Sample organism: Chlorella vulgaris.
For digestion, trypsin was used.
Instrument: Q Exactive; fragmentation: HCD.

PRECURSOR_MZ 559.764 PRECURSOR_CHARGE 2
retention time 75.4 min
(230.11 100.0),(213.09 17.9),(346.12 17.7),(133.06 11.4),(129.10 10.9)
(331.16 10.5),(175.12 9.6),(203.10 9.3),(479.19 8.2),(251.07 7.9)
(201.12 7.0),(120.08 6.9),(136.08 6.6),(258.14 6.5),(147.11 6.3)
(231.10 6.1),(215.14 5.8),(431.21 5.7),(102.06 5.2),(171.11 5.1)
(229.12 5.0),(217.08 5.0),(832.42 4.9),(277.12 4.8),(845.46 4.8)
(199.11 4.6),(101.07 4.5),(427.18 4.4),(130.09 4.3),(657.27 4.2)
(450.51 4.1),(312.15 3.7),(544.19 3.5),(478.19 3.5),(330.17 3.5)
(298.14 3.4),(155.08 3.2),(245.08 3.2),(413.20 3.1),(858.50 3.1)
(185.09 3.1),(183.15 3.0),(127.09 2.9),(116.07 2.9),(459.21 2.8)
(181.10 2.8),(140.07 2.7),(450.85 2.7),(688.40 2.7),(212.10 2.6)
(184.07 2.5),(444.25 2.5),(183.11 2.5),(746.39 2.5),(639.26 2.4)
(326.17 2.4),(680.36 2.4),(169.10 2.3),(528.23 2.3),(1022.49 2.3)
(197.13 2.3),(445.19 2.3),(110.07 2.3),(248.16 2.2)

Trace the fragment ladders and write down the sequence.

Precursor m/z = 559.764, charge = 2+, neutral mass = 1117.513 Da.

y ions: C-terminus first, starting mass water plus a proton (19.018):
y1 133.06: +114.04 = N
y2 230.11: +97.05 = P
y3 331.16: +101.05 = T
y4 444.25: +113.09 = L/I
From the last y ion to the whole peptide (MH+): 674.27 = a stretch of undetermined residues

b ladder, read from the N-terminal end, beginning with a proton (1.007):
b2 231.10: +230.09 = possibly E + T, or M + V
b3 346.12: +115.02 = D
b4 459.21: +113.09 = L/I

Given the precursor mass, the b ion at 459.21 and the y ion at 444.25 break bonds that are 216.07 apart: possibly D + T, or E + S

What the steps support is (230.09 Da)DL(216.07 Da)LTPN; they leave the rest open. Mass does not tell L from I, so L stands for either.

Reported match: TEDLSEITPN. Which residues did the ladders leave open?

230.09 = TE (calculated 230.090)
216.07 = SE (calculated 216.075)
Total: 1117.514 Da calculated, 1117.513 Da from the precursor.

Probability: 0.99
Fragment annotation:
y2 230.11
b2-H2O 213.09
b3 346.12
y1 133.06
y3 331.16
a2 203.10
int LS 201.12
b2 231.10
int IT 215.14
a4 431.21
Imm-E 102.06
int TP-CO 171.11
int DL 229.12
int SE 217.08
int TP 199.11
b6-H2O 657.27
int LSE-H2O 312.15
int LSE 330.17
int ED 245.08
b4 459.21
int TP-H2O 181.10
y2-H2O 212.10
y4 444.25
int LS-H2O 183.11
b5-H2O 528.23
int IT-H2O 197.13
int EDLS 445.19